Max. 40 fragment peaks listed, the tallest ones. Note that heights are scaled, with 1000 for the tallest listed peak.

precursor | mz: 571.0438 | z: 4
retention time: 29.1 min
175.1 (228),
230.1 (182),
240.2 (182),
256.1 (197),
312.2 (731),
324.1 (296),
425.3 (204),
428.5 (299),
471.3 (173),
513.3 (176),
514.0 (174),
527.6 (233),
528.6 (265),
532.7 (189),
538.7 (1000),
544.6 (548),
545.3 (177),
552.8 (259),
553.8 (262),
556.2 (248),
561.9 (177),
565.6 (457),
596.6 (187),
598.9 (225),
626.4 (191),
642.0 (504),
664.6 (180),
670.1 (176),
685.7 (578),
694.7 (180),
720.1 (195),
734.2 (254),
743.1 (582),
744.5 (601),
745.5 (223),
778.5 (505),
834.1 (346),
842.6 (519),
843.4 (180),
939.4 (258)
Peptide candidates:
1) AALLTQQADSPEDREPQQKR: fairly confident, 90%
PTMs: none; Chemical formula: C94H157N31O35; Share of listed intensity explained: 29%; Observed mass: 2280.146 Da; Order taken from the database: A1-L3, L4-Q6, P11-D13, R14-K19
Ions assigned:
175.1 (228) "y1",
230.1 (182) "?",
240.2 (182) "?",
256.1 (197) "b3",
312.2 (731) "?",
324.1 (296) "?",
425.3 (204) "?",
428.5 (299) "y10^3",
471.3 (173) "y7^2",
513.3 (176) "?",
514.0 (174) "?",
527.6 (233) "?",
528.6 (265) "?",
532.7 (189) "?",
538.7 (1000) "?",
544.6 (548) "?",
545.3 (177) "?",
552.8 (259) "?",
553.8 (262) "?",
556.2 (248) "?",
561.9 (177) "?",
565.6 (457) "?",
596.6 (187) "?",
598.9 (225) "?",
626.4 (191) "?",
642.0 (504) "y10^2",
664.6 (180) "?",
670.1 (176) "?",
685.7 (578) "y11^2",
694.7 (180) "?",
720.1 (195) "?",
734.2 (254) "?",
743.1 (582) "y12^2",
744.5 (601) "?",
745.5 (223) "?",
778.5 (505) "y13^2",
834.1 (346) "?",
842.6 (519) "y14^2",
843.4 (180) "?",
939.4 (258) "?"

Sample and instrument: organism=Mus musculus. The protease used was trypsin. The fragment scans are low resolution (about ±0.5 m/z).